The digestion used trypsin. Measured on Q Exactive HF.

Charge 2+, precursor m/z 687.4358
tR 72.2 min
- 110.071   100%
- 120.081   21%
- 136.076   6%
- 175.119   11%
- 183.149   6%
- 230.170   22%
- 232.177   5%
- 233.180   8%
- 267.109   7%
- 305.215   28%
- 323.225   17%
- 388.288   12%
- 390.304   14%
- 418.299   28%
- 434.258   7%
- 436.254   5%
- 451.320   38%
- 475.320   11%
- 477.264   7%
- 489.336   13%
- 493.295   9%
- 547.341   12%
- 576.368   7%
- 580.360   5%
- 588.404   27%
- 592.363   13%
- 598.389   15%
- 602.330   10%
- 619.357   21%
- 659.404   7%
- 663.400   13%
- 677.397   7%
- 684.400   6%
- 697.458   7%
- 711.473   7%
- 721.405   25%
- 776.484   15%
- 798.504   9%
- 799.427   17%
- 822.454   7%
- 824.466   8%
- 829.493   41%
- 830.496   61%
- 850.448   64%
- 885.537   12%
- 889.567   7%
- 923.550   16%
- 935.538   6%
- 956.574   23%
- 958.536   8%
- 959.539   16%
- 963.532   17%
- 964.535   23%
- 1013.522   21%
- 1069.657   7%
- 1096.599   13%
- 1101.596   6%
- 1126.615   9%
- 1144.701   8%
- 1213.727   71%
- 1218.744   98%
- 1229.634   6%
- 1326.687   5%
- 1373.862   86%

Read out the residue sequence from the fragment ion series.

The precursor ion at m/z 687.4358 carries charge 2+, so its neutral mass is 1372.857 Da.

Series: y; read from: C-terminus; start: water plus a proton (19.018):
y1 451.320: +432.302 = K(+304.21)
y2 598.389: +147.069 = F
y3 711.473: +113.084 = L/I
y4 798.504: +87.031 = S
y5 885.537: +87.033 = S
y6 956.574: +71.037 = A
From the final y ion to the full peptide (MH+): 417.29 = L/I with the terminal +304.21

Start at 1.007 (a proton) and follow the b series from the N-terminus:
b1 418.299: +417.292 = L/I with the terminal +304.21
b2 489.336: +71.037 = A
b3 576.368: +87.032 = S
b4 663.400: +87.032 = S
b5 776.484: +113.084 = L/I
b6 923.550: +147.066 = F
From: last b ion; to: whole peptide (MH+ - H2O); difference: 432.30 = K(+304.21)

Result: [+304.2071]-IASSLFK[+304.2071], 1372.858 Da (calculated). The steps do not tell L from I, so the letters chosen there are not shown by the ladders.

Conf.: 0.99
Assignments:
| m/z | ion |
|---|---|
| 120.081 | imm. F |
| 305.215 | cleaved tag |
| 390.304 | a1 |
| 418.299 | b1 |
| 451.320 | y1 |
| 489.336 | b2 |
| 576.368 | b3 |
| 598.389 | y2 |
| 663.400 | b4 |
| 711.473 | y3 |
| 776.484 | b5 |
| 798.504 | y4 |
| 885.537 | y5 |
| 923.550 | b6 |
| 956.574 | y6 |
| 1373.862 | prec |